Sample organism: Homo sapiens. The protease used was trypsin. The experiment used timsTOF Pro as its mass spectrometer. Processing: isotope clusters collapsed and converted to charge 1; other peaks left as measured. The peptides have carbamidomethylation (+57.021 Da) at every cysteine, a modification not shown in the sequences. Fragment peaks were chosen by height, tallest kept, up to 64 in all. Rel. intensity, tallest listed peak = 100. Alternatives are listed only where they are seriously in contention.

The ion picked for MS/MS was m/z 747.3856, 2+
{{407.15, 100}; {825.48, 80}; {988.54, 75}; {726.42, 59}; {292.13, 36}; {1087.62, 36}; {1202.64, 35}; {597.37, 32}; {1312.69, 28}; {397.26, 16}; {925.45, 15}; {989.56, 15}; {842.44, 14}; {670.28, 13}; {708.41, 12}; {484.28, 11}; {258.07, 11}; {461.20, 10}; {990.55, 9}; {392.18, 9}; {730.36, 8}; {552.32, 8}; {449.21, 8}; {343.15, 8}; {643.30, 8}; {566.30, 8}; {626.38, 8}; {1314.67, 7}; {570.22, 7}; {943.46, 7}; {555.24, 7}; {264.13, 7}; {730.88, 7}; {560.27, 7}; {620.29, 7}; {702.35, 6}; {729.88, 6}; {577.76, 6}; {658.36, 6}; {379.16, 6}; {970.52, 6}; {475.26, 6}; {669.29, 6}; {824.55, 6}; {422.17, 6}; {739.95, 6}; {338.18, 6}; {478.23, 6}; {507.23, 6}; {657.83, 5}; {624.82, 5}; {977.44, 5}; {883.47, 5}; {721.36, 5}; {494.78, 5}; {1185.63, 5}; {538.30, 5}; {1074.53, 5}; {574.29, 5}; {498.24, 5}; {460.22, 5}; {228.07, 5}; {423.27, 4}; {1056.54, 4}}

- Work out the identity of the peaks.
  264.13  a2
292.13  b2
379.16  a3
392.18  int. YVE
397.26  y3
407.15  b3
484.28  y4
494.78  y8^2
597.37  y5
669.29  b5
708.41  y6-18
726.42  y6
825.48  y7
988.54  y8
1087.62  y9
1185.63  y10-17
1202.64  y10
1312.69  y11-18

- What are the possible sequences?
  YQDVYVELSHIK [confident, 99%]

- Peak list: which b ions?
  b2, b3 and b5.

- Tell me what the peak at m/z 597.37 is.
  m/z 597.37 corresponds to y5, i.e. the last 5 residues (LSHIK), charge 1+.

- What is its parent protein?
  TRIO and F-actin-binding protein (TRIOBP, Q9H2D6), residues 2321 to 2332.

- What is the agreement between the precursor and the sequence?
  Calculated m/z: 747.3854; error: +0.3 ppm.